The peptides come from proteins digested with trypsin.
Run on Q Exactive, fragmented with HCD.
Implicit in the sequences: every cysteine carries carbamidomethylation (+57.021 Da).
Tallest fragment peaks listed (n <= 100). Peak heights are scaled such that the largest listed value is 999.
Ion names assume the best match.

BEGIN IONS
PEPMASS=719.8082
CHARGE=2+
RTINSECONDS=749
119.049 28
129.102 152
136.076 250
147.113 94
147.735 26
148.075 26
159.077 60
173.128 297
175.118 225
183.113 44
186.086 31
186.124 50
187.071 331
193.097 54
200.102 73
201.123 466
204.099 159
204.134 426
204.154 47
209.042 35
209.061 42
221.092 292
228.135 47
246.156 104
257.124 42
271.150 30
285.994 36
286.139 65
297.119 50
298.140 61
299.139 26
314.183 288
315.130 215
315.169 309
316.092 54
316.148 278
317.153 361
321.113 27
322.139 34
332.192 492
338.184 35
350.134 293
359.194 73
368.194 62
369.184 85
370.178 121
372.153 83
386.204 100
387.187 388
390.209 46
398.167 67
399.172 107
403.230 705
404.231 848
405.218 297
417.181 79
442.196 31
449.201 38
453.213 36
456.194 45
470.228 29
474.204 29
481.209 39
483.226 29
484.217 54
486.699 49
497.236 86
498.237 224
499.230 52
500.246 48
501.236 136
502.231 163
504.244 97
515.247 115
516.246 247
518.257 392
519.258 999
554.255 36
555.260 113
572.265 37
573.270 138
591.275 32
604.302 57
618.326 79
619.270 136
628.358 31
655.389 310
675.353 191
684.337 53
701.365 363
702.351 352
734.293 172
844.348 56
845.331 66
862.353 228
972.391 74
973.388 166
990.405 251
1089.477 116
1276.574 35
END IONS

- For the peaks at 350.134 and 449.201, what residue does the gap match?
  Measured gap 99.067 versus residue mass 99.068: a match to valine (V).

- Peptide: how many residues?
  Peptide length = 12 residues.

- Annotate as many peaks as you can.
  y1 +R (175.118), y2 +A (246.156), y4 +EE (504.244), y5 +D (619.270), y6 +D (734.293), y7 +Q (862.353), y8 +Q (990.405), y9 +V (1089.477), b2 +YG (221.092), b3 +E (350.134), b4 +V (449.201), y7-H2O (844.348), y7-NH3 (845.331), y8-H2O (972.391), y8-NH3 (973.388), y8-H2O++ (486.699), a2 (193.097), a3 (322.139), Imm-Y (136.076)

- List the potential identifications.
  #1 YGEVQQDDEEAR, 99%

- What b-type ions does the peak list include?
  b2, b3 and b4.

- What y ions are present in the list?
  y1, y2, y4, y5, y6, y7, y8 and y9.

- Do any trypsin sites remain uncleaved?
  The peptide contains none.